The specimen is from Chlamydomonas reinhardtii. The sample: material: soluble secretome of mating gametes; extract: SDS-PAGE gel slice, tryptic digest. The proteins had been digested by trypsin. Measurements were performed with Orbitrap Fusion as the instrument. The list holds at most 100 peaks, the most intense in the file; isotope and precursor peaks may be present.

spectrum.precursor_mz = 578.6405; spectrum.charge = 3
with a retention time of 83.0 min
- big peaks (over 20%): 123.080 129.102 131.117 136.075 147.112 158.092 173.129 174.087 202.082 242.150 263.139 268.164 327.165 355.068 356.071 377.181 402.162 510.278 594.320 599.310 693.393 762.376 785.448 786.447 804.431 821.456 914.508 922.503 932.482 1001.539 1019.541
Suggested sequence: NSEALTVPTQVNYVAK [near certain, 99%]
Mods: none
Molecular formula: C76H124N20O26
Share of listed intensity explained: 52%
Bonds covered: 8 of 15
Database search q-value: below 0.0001
Protein: Peptidase M16C associated domain-containing protein (CHLRE_01g020918v5, A0A2K3E651)
Taxon: Chlamydomonas reinhardtii
Measured neutral mass: 1732.900 Da
Matched peaks:
ion	m/z
y9-H2O+	1001.539
y9++	510.278
y6+	693.393
y1-H2O+	129.102
a2+	174.087
y9+	1019.541
internal YV	263.139
y8+	922.503
internal PTQ	327.165
imm. Y	136.075
b4+	402.162
b2+	202.082
y1+	147.112
y7-NH3+	804.431
y7+	821.456
y5+	594.320
internal VNY	377.181